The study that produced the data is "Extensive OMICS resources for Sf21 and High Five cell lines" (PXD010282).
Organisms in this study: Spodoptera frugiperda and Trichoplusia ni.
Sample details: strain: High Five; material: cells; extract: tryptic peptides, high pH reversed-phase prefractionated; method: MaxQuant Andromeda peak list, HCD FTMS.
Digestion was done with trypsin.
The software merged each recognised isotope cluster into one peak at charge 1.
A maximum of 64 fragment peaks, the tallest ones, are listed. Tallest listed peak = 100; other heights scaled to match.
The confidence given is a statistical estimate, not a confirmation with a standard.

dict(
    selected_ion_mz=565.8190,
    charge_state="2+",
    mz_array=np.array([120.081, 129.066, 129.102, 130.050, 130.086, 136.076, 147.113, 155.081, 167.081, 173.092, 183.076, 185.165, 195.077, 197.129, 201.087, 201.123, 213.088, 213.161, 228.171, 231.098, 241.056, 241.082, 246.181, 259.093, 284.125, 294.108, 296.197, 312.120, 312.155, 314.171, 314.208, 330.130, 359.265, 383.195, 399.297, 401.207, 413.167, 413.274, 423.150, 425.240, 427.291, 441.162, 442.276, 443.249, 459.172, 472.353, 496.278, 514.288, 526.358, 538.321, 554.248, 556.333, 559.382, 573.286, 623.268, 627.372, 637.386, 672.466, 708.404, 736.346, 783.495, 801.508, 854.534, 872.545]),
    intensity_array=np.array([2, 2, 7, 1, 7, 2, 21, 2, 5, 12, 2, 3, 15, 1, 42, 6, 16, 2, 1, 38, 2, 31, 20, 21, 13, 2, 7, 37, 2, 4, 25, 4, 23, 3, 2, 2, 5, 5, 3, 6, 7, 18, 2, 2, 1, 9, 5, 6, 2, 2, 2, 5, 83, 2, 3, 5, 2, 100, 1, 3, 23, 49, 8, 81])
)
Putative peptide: EEAELSLLVK (0.99)
Modifications: none | Error: +0.3 ppm | Intensity explained: 85% | Cleavages seen: 8 of 9 | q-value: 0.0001 | Order not shown by the fragments: none
Peak annotations: 129.10 is y1-H2O | 130.09 is y1-NH3 | 147.11 is y1 | 173.09 is int(EA-CO) | 183.08 is int(EA-H2O) | 185.17 is int(LV-CO) | 201.09 is int(EA) | 201.12 is int(LS) | 213.16 is int(LV) | 228.17 is y2-H2O | 231.10 is a2 | 241.08 is b2-H2O | 246.18 is y2 | 259.09 is b2 | 296.20 is int(LSL-H2O) | 312.12 is b3-H2O | 314.17 is int(AEL) | 314.21 is int(LSL) | 330.13 is b3 | 359.27 is y3 | 401.21 is int(AELS) | 413.27 is int(SLLV) | 427.29 is int(LSLL) | 441.16 is b4-H2O | 443.25 is int(ELSL) | 459.17 is b4 | 472.35 is y4 | 554.25 is b5-H2O | 559.38 is y5 | 672.47 is y6 | 783.50 is y7-H2O | 801.51 is y7 | 854.53 is y8-H2O | 872.55 is y8